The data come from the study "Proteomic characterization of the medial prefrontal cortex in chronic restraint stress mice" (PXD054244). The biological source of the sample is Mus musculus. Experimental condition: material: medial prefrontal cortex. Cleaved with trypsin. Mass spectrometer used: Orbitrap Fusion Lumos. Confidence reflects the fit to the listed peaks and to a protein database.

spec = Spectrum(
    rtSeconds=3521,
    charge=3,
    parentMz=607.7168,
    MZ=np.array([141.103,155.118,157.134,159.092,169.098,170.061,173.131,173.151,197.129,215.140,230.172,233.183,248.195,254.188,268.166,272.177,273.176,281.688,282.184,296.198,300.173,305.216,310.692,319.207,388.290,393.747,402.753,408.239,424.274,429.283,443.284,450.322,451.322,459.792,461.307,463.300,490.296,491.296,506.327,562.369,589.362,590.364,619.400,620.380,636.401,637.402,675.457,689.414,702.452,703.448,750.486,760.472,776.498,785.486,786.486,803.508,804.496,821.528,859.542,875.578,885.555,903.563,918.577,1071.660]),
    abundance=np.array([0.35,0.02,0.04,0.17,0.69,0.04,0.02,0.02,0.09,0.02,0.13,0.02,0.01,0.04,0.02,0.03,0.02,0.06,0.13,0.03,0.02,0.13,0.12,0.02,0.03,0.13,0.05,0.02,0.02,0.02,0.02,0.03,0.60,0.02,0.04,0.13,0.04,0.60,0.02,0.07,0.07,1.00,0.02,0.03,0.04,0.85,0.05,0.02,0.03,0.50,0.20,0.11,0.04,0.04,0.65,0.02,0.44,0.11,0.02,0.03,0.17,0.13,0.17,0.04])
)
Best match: (+304.21)-WVITVPAIWK(+304.21) (50%); else (+304.21)-WVLTVPAIWK(+304.21) (50%)
The sequence fits with Ile and with Leu.
Neutral mass: 1820.129 Da
Explained peaks for the first candidate: b2+ (590.36), y2+ (637.40), int. PA (169.10), b4-H2O+ (786.49), b1+ (491.30), y1+ (451.32), b3+ (703.45), b4+ (804.50), int. PA-CO (141.10), y3+ (750.49), y5+ (918.58), b5-H2O+ (885.56), imm. W (159.09), tag ion (305.22), int. PAI (282.18), a1+ (463.30), b5+ (903.56), y2-NH3++ (310.69), y4+ (821.53), int. VP (197.13), a2+ (562.37), a3+ (675.46), y4-NH3++ (402.75), a4+ (776.50), b7+ (1071.66), int. IW-CO (272.18), y2-NH3+ (620.38), y4-H2O+ (803.51), int. VPA (268.17), int. IT (215.14), y5++ (459.79), int. IW (300.17), y2++ (319.21)